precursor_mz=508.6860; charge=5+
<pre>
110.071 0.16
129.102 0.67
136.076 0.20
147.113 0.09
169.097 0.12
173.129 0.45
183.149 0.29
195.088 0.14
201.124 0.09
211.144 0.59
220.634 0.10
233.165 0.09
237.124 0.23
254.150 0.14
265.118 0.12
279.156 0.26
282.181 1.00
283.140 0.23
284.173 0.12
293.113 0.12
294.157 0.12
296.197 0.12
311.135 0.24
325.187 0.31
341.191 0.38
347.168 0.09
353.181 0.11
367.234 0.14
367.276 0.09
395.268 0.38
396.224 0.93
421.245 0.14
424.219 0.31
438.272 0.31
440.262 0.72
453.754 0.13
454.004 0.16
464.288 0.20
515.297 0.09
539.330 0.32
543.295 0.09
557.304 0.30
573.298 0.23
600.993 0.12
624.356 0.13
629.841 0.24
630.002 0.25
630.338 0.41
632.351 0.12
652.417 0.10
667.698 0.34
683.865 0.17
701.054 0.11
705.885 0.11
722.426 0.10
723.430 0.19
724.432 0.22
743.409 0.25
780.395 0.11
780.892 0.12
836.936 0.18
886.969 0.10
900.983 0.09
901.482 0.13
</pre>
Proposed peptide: SLKWLDQRDKNKPFMLVVGHK
ID confidence: probable
Other possibilities: none
Mods: none
Molecular formula: C116H187N33O29S
Precursor error: +1.7 ppm
Organism: Akkermansia muciniphila
Precursor neutral mass: 2538.394 Da
Assigned peaks:
<pre>
110.071 0.16 "immonium H"
129.102 0.67 "y1-H2O"
136.076 0.20 "?"
147.113 0.09 "y1"
169.097 0.12 "?"
173.129 0.45 "a2"
183.149 0.29 "?"
195.088 0.14 "?"
201.124 0.09 "b2"
211.144 0.59 "?"
220.634 0.10 "y4++"
233.165 0.09 "?"
237.124 0.23 "?"
254.150 0.14 "?"
265.118 0.12 "?"
279.156 0.26 "?"
282.181 1.00 "?"
283.140 0.23 "?"
284.173 0.12 "y2"
293.113 0.12 "?"
294.157 0.12 "internal-VGH"
296.197 0.12 "?"
311.135 0.24 "?"
325.187 0.31 "?"
341.191 0.38 "y3"
347.168 0.09 "?"
353.181 0.11 "?"
367.234 0.14 "?"
367.276 0.09 "?"
395.268 0.38 "?"
396.224 0.93 "?"
421.245 0.14 "?"
424.219 0.31 "?"
438.272 0.31 "?"
440.262 0.72 "y4"
453.754 0.13 "?"
454.004 0.16 "?"
464.288 0.20 "?"
515.297 0.09 "b4"
539.330 0.32 "y5"
543.295 0.09 "internal-KWLD"
557.304 0.30 "?"
573.298 0.23 "?"
600.993 0.12 "?"
624.356 0.13 "?"
629.841 0.24 "?"
630.002 0.25 "b15+++"
630.338 0.41 "b15+++ M+1"
632.351 0.12 "?"
652.417 0.10 "y6"
667.698 0.34 "b16+++"
683.865 0.17 "b11-H2O++"
701.054 0.11 "?"
705.885 0.11 "?"
722.426 0.10 "?"
723.430 0.19 "?"
724.432 0.22 "?"
743.409 0.25 "b6"
780.395 0.11 "?"
780.892 0.12 "?"
836.936 0.18 "?"
886.969 0.10 "?"
900.983 0.09 "?"
901.482 0.13 "?"
</pre>

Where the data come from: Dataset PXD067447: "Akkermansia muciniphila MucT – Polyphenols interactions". Organism: Akkermansia muciniphila ATCC BAA-835. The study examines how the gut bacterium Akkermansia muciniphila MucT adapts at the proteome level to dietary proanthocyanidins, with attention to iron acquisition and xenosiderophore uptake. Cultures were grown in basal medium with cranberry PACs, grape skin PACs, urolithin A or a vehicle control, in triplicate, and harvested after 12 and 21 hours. Experimental condition: strain: MucT (ATCC BAA-835); material: cells; medium: basal medium; treatment: vehicle control; time: 21 h. Protease for the digest: trypsin. Run on Orbitrap Exploris 480, fragmented with HCD.